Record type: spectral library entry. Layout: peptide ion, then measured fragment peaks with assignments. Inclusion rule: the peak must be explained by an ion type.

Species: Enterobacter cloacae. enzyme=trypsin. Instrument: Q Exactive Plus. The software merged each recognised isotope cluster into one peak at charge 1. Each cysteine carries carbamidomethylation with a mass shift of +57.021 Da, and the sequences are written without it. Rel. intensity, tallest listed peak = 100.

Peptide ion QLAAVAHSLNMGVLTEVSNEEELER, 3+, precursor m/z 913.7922
214.155 11 a2
231.098 8 TE internal
242.150 13 b2
417.247 9 y3
494.273 8 b10-H2O(2+)
675.332 18 y5
804.378 11 y6
918.418 31 y7
988.508 13 b10-NH3
1005.446 100 y8
1104.520 65 y9
1136.580 8 b11
1175.598 44 b12-H2O
1193.613 60 b12
1233.559 43 y10
1274.673 16 b13-H2O
1275.660 20 b13-NH3
1292.676 19 b13
1334.611 66 y11
1405.755 10 b14
1429.693 8 y12-H2O
1447.689 28 y12
1488.799 11 b15-H2O
ID confidence: 99%